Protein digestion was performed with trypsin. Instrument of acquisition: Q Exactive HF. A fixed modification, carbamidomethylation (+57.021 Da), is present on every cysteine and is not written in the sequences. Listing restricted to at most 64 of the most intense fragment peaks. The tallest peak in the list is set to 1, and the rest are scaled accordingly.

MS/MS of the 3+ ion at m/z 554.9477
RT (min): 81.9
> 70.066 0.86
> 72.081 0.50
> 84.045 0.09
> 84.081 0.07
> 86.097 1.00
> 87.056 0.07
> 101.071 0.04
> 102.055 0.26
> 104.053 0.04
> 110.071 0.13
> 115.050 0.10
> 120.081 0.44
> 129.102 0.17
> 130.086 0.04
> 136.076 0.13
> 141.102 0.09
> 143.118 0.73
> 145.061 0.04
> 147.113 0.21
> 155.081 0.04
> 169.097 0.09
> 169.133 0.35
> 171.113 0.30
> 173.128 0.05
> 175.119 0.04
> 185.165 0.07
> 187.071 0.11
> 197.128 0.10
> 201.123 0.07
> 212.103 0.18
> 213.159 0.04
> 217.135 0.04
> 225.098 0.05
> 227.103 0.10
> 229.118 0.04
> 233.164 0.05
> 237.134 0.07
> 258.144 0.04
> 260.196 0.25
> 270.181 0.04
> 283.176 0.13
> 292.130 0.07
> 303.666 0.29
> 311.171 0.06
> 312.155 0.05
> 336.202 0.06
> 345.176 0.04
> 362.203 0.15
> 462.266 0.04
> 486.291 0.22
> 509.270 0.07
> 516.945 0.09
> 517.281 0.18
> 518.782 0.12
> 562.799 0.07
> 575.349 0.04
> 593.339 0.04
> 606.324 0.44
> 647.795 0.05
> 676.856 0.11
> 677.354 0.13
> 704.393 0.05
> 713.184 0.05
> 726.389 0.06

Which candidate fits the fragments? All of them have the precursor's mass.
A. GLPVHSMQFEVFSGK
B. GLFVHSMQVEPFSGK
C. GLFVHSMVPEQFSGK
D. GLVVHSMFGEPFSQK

Pick D, GLVVHSMFGEPFSQK.

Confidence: 0.99
Peaks accounted for: y1 at 147.113, y3 at 362.203, y4 at 509.270, y5 at 606.324, y5^2 at 303.666, y11^2 at 647.795, b2 at 171.113, b3 at 270.181, b6 at 593.339, y1-18 at 129.102, y1-17 at 130.086, y2-17 at 258.144, y3-17 at 345.176, a2 at 143.118, LV-28 internal at 185.165, GE internal at 187.071, LV internal at 213.159, HS internal at 225.098, EP internal at 227.103, VH internal at 237.134, VVH internal at 336.202, immonium P at 70.066, immonium V at 72.081, immonium E-18 at 84.045, immonium K-17 at 84.081, immonium L/I at 86.097, immonium Q at 101.071, immonium E at 102.055, immonium M at 104.053, immonium H at 110.071, immonium F at 120.081